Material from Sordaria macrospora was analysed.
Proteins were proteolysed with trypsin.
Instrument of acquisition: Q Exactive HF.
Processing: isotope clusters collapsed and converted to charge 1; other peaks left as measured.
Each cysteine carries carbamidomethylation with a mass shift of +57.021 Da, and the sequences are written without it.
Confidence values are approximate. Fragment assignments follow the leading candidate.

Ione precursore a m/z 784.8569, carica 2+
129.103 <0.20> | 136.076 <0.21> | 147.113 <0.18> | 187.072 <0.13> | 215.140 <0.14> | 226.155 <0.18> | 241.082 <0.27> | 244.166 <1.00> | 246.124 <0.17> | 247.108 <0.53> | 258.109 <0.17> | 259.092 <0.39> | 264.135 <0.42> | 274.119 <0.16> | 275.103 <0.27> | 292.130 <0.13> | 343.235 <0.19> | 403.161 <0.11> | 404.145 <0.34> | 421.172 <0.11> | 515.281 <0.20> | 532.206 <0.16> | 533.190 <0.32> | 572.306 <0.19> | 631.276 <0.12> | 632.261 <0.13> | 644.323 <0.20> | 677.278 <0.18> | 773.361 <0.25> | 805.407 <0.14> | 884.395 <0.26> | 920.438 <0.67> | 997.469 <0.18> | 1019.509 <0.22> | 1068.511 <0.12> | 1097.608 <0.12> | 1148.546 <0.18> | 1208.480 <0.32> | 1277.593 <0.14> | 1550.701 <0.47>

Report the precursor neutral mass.
Applying (m/z − 1.00728) × 2 yields 1567.699 Da.

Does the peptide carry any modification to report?
No, none.

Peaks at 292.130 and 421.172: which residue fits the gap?
Gap: 129.042 | Match: glutamate (E) | Residue mass: 129.043

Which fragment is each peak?
244.166 -> y2, 920.438 -> y8, 264.135 -> a2, 259.092 -> internal EE, 404.145 -> b3-NH3, 533.190 -> b4-NH3, 1208.480 -> b10-H2O, 275.103 -> b2-NH3, 241.082 -> internal EE-H2O, 773.361 -> y7, 1019.509 -> y9, 136.076 -> Y immonium, 129.103 -> y1-H2O, 644.323 -> y6, 515.281 -> y5, 343.235 -> y3, 147.113 -> y1, 226.155 -> y2-H2O, 1148.546 -> y10, 274.119 -> b2-H2O, 532.206 -> b4-H2O, 1277.593 -> y11, 187.072 -> internal EG, 292.130 -> b2, 632.261 -> b5-NH3, 631.276 -> b5-H2O, 421.172 -> b3, 403.161 -> b3-H2O

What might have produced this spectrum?
QYEEVFEEGDVPK - almost certain, 99%

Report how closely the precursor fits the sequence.
Error -3.2 ppm vs. calculated m/z 784.8594.

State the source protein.
Pyruvate carboxylase (SMACR_05967, A0A8S8ZUM7), residues 9 to 21.

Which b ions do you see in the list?
b2 and b3.

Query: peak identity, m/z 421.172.
Ion b3 is the peak at m/z 421.172: the first 3 residues (QYE), charge 1+.